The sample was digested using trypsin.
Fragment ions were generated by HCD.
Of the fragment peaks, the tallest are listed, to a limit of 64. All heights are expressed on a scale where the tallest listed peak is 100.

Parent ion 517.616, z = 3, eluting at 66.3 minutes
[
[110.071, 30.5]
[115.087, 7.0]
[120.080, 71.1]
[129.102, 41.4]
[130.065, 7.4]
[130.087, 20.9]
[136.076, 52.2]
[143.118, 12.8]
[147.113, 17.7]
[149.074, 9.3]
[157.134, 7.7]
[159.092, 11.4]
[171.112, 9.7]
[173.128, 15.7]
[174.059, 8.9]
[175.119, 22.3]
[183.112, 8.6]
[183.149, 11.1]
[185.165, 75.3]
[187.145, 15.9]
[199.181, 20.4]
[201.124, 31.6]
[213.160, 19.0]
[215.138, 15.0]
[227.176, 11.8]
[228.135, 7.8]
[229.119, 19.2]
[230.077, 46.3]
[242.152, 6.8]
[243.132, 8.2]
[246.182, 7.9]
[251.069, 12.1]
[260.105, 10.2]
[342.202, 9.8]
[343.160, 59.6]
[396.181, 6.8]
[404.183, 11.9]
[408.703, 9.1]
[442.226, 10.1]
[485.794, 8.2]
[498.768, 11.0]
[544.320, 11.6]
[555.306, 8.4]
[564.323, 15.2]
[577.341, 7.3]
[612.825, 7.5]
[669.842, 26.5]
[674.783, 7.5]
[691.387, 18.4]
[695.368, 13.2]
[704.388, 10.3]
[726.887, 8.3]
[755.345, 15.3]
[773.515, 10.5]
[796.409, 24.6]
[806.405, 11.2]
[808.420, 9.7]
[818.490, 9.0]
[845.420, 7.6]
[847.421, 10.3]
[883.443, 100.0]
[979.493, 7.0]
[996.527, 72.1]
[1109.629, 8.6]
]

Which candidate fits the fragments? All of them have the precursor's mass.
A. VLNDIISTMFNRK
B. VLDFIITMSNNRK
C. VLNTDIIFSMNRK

Chosen: A (VLNDIISTMFNRK). A count of matched b and y ions gives 13 for A, 3 for B and 4 for C.

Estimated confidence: 99%
What each peak is: 120.080 is Imm-F, 129.102 is y1-H2O+, 130.087 is y1-NH3+, 147.113 is y1+, 173.128 is int IS-CO, 183.112 is int IS-H2O, 185.165 is a2+, 199.181 is int II-CO, 201.124 is int IS, 213.160 is b2+, 227.176 is int II, 228.135 is int LN, 229.119 is int DI, 230.077 is int ND, 342.202 is int DII, 343.160 is int LND, 442.226 is b4+, 498.768 is y8++, 555.306 is b5+, 564.323 is y4+, 612.825 is y10++, 669.842 is y11++, 695.368 is y5+, 796.409 is y6+, 883.443 is y7+, 979.493 is y8-NH3+, 996.527 is y8+, 1109.629 is y9+